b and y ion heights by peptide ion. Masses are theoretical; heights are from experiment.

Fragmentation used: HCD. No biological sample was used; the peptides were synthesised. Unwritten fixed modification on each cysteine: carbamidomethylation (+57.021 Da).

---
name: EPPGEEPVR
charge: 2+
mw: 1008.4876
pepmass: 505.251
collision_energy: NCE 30
mz_array: [175.119, 227.103, 371.240, 392.203, 440.730, 500.283, 629.325, 686.347, 783.400]
intensity_array: [70, 50, 260, 800, 160, 220, 100, 340, 1000]
ann: ["y1", "b2", "y3", "y7(2+)", "y8(2+)", "y4", "y5", "y6", "y7"]

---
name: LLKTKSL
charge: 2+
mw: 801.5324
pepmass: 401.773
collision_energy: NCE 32
mz_array: [132.102, 219.134, 227.175, 288.689, 336.226, 345.231, 347.229, 355.270, 448.277, 456.318, 576.372, 584.413, 671.445, 689.456]
intensity_array: [140, 110, 130, 80, 40, 190, 260, 30, 290, 60, 1000, 40, 80, 380]
ann: ["y1", "y2", "b2", "y5(2+)", "b6(2+)", "y6(2+)", "y3", "b3", "y4", "b4", "y5", "b5", "b6", "y6"]

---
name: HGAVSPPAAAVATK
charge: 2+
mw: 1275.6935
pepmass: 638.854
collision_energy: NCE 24
mz_array: [195.088, 266.125, 365.193, 452.225, 825.483, 912.515, 1011.583, 1082.620, 1139.642]
intensity_array: [500, 500, 833, 500, 833, 1000, 500, 500, 333]
ann: ["b2", "b3", "b4", "b5", "y9", "y10", "y11", "y12", "y13"]

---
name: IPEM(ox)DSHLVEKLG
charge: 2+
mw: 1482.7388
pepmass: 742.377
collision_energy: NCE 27
mz_array: [189.123, 211.144, 317.218, 340.187, 413.674, 446.261, 470.216, 519.750, 545.329, 572.787, 584.271, 602.249, 637.308, 648.319, 685.835, 704.861, 826.340, 939.424, 997.531, 1038.492, 1144.567, 1167.535, 1273.609, 1295.630]
intensity_array: [60, 70, 220, 40, 50, 180, 50, 80, 70, 30, 210, 60, 40, 1000, 860, 890, 80, 90, 40, 190, 40, 150, 80, 40]
ann: ["y2", "b2", "y3", "b3", "b7(2+)", "y4", "b8(2+)", "b9(2+)", "y5", "y10(2+)", "b10(2+)", "b5", "y11(2+)", "b11(2+)", "y12(2+)", "b12(2+)", "b7", "b8", "y9", "b9", "y10", "b10", "y11", "b11"]

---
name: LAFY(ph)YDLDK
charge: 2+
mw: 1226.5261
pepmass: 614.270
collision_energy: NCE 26
mz_array: [147.113, 185.128, 262.140, 332.197, 375.224, 490.251, 522.210, 557.728, 575.227, 653.314, 853.317, 896.344, 1043.412, 1081.428, 1114.449]
intensity_array: [50, 340, 50, 40, 70, 40, 1000, 390, 50, 170, 30, 320, 870, 10, 310]
ann: ["y1", "b2", "y2", "b3", "y3", "y4", "y7(2+)", "y8(2+)", "b4", "y5", "b6", "y6", "y7", "b8", "y8"]

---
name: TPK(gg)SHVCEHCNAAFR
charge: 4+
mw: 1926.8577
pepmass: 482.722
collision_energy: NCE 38
mz_array: [175.119, 199.108, 322.187, 333.172, 369.671, 393.224, 438.201, 441.246, 462.721, 464.262, 467.536, 496.547, 577.260, 578.305, 582.737, 585.256, 609.611, 632.271, 665.337, 700.801, 738.335, 744.317, 865.386, 875.394, 877.380, 924.436, 1004.437, 1164.467, 1263.536]
intensity_array: [460, 80, 380, 30, 30, 670, 410, 40, 40, 610, 70, 60, 70, 860, 500, 70, 260, 270, 40, 230, 1000, 370, 60, 330, 40, 40, 140, 230, 100]
ann: ["y1", "b2", "y2", "b5(2+)", "y6(2+)", "y3", "y7(2+)", "b3", "b7(2+)", "y4", "y11(3+)", "y12(3+)", "y13(3+)", "y5", "y9(2+)", "b14(3+)", "y14(3+)", "y10(2+)", "b5", "y11(2+)", "y6", "y12(2+)", "y13(2+)", "y7", "b14(2+)", "b7", "y8", "y9", "y10"]

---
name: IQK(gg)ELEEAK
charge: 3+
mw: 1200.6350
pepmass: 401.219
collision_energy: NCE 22
mz_array: [147.113, 218.150, 238.621, 242.150, 242.648, 295.163, 307.169, 347.193, 363.711, 428.232, 476.235, 480.753, 484.288, 589.319, 613.330, 718.362, 726.414]
intensity_array: [130, 390, 30, 450, 130, 90, 220, 310, 150, 60, 850, 1000, 60, 580, 170, 260, 50]
ann: ["y1", "y2", "y4(2+)", "b2", "b3(2+)", "y5(2+)", "b4(2+)", "y3", "b5(2+)", "b6(2+)", "y4", "y7(2+)", "b3", "y5", "b4", "y6", "b5"]

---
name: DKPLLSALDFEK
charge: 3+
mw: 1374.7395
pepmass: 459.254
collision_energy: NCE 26
mz_array: [147.113, 244.129, 269.629, 276.155, 284.179, 326.171, 327.695, 361.690, 363.213, 405.206, 423.224, 454.266, 538.251, 566.816, 567.350, 651.335, 654.382, 722.372, 725.419, 809.404, 922.488]
intensity_array: [110, 60, 10, 110, 20, 130, 50, 40, 20, 80, 290, 720, 880, 20, 330, 1000, 160, 510, 260, 820, 40]
ann: ["y1", "b2", "y4(2+)", "y2", "b5(2+)", "y5(2+)", "b6(2+)", "y6(2+)", "b7(2+)", "y7(2+)", "y3", "b4", "y4", "y10(2+)", "b5", "y5", "b6", "y6", "b7", "y7", "y8"]

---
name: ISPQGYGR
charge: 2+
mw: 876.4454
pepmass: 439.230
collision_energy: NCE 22
mz_array: [201.123, 339.172, 382.688, 452.225, 580.284, 677.337, 764.369]
intensity_array: [80, 1000, 80, 50, 30, 180, 30]
ann: ["b2", "y6(2+)", "y7(2+)", "y4", "y5", "y6", "y7"]

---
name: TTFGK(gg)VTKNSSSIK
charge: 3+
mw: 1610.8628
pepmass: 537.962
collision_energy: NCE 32
mz_array: [147.113, 203.103, 260.197, 347.229, 382.219, 432.743, 434.261, 482.277, 521.293, 546.296, 603.346, 631.857, 635.336, 705.391, 755.915, 763.431, 864.479, 963.547, 1262.706]
intensity_array: [100, 200, 40, 20, 20, 20, 20, 20, 40, 60, 140, 500, 100, 1000, 170, 60, 170, 120, 10]
ann: ["y1", "b2", "y2", "y3", "y7(2+)", "y8(2+)", "y4", "y9(2+)", "y5", "b9(2+)", "y10(2+)", "y11(2+)", "y6", "y12(2+)", "y13(2+)", "y7", "y8", "y9", "y11"]

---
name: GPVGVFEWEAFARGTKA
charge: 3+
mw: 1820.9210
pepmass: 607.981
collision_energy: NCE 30
mz_array: [155.081, 254.150, 311.171, 410.240, 568.796, 603.357, 633.317, 706.852, 750.426, 756.386, 784.896, 821.463, 834.431, 950.505, 1136.585, 1265.627, 1412.696]
intensity_array: [730, 240, 170, 140, 270, 50, 220, 760, 110, 170, 1000, 170, 450, 210, 170, 90, 40]
ann: ["b2", "b3", "b4", "b5", "y10(2+)", "y6", "y11(2+)", "y12(2+)", "y7", "y13(2+)", "y14(2+)", "y8", "y15(2+)", "y9", "y10", "y11", "y12"]

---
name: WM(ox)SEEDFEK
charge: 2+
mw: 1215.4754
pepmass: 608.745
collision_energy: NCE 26
mz_array: [147.113, 276.155, 334.122, 421.154, 423.224, 515.705, 538.251, 550.197, 667.293, 794.266, 796.336, 883.368, 1030.403, 1070.377]
intensity_array: [110, 70, 260, 20, 120, 20, 110, 10, 110, 30, 120, 1000, 300, 10]
ann: ["y1", "y2", "b2", "b3", "y3", "y8(2+)", "y4", "b4", "y5", "b6", "y6", "y7", "y8", "b8"]

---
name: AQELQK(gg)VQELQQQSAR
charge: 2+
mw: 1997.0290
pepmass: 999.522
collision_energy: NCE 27
mz_array: [175.119, 200.103, 246.156, 329.146, 333.188, 442.230, 461.247, 570.288, 589.305, 714.881, 717.364, 769.402, 778.911, 812.426, 830.448, 835.453, 899.974, 911.495, 959.490, 1039.553, 1087.549, 1168.596, 1186.617, 1281.680, 1409.738, 1428.755, 1537.797, 1556.814, 1665.855, 1669.898]
intensity_array: [100, 160, 50, 320, 190, 180, 130, 130, 270, 80, 330, 90, 90, 230, 320, 200, 170, 240, 410, 110, 1000, 80, 710, 90, 50, 410, 40, 190, 30, 50]
ann: ["y1", "b2", "y2", "b3", "y3", "b4", "y4", "b5", "y5", "y11(2+)", "y6", "b12(2+)", "y12(2+)", "b6", "y7", "y13(2+)", "y14(2+)", "b7", "y8", "b8", "y9", "b9", "y10", "b10", "b11", "y11", "b12", "y12", "b13", "y13"]